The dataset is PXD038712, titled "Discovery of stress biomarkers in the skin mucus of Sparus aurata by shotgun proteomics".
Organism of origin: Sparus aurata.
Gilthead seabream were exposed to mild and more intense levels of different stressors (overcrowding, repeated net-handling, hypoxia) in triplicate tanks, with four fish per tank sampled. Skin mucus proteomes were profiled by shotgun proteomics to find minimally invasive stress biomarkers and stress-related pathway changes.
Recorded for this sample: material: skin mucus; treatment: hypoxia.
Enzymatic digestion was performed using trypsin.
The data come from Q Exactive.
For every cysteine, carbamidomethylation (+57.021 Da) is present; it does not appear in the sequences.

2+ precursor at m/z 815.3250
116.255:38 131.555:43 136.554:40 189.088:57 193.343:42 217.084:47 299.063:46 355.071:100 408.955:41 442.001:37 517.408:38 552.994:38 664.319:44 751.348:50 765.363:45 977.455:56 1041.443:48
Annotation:
- 189.09: a2+
- 1041.44: y9+
- 217.08: b2+
- 765.36: y7+
- 664.32: y6+
Plausible peptides:
1. SENEEM(+15.99)ETTTEEGK - highly likely, 90%
Mods: oxidation on M6 | Formula: C62H100N16O33S | Theoretical neutral mass: 1628.6359 Da | Mass error: -0.3 ppm | Intensity explained: 30% | Backbone bonds with an ion: 4 of 13 | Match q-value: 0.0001 | Protein match: Heat shock protein 4b (HSPA4, A0A671WZR4) | Position in protein: 551-564 | Residues whose order the peaks leave open: S1-E2, N3-E5, M6-E7, T9-K14